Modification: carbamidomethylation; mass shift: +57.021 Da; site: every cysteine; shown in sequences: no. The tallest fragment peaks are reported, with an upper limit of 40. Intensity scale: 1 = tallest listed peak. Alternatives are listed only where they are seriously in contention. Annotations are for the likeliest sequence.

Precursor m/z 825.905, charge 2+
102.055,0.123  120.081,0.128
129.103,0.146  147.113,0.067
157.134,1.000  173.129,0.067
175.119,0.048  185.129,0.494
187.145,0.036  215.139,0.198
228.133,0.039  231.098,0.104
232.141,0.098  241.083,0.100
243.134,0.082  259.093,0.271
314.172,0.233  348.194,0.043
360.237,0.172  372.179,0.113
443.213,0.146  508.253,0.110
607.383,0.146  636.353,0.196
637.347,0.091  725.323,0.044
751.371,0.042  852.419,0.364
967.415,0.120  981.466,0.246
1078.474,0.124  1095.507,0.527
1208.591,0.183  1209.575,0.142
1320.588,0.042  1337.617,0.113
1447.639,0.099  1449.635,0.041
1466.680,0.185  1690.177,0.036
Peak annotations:
147.113 → y1 +K
360.237 → y3 +GR
636.353 → y5 +FE
751.371 → y6 +D
852.419 → y7 +T
981.466 → y8 +E
1095.507 → y9 +N
1208.591 → y10 +L
1466.680 → y12 +EE
185.129 → b2 +AI
314.172 → b3 +E
443.213 → b4 +E
129.103 → y1-18
1078.474 → y9-17
1449.635 → y12-17
725.323 → y12-17^2
157.134 → a2
215.139 → internal-IE-28
228.133 → internal-LN
231.098 → internal-ET
241.083 → internal-EE-18
243.134 → internal-IE
259.093 → internal-EE
372.179 → internal-IEE
102.055 → Imm-E
120.081 → Imm-F
ID: AIEELNETDFEGRK (0.99)
Molecular formula: C70H111N19O27
Calculated monoisotopic mass: 1649.7897 Da
Share of listed intensity explained: 82%
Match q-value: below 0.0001
Source protein: RNA-binding protein (rbpD, A0A0B7GZV0)
Location: 60-73

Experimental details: The sample: material: cell pellet. Cleaved with trypsin. Mass spectrometer used: Q Exactive.